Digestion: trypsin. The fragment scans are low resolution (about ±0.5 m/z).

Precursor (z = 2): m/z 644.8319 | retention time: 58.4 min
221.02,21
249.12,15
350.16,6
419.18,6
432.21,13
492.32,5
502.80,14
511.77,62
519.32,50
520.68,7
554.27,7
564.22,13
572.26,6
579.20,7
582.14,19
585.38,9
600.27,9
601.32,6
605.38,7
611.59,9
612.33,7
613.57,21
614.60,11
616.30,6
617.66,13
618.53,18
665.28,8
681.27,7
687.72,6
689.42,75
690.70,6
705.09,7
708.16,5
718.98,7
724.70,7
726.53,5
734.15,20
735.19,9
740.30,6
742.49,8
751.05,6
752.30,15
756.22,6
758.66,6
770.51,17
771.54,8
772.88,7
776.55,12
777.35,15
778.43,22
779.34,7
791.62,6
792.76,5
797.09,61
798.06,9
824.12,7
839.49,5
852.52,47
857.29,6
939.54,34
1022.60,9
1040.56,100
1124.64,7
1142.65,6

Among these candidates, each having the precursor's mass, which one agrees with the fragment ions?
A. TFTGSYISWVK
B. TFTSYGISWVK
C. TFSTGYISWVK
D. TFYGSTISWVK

TFTSYGISWVK, candidate B. The b and y ion matches total 10 for A, 13 for B, 9 for C and 8 for D.

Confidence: 0.99
Assigned peaks: 1040.56 y9, 689.42 y6, 511.77 y9-H2O^2+, 519.32 y4, 852.52 y7, 939.54 y8, 221.02 a2, 770.51 b7, 249.12 b2, 752.30 b7-H2O, 432.21 y3, 600.27 b5, 1022.60 y9-H2O, 585.38 y10-H2O^2+, 771.54 b7 13C, 742.49 a7, 1124.64 b10-H2O, 1142.65 b10, 857.29 b8, 350.16 b3, 572.26 a5, 419.18 b4-H2O, 839.49 b8-H2O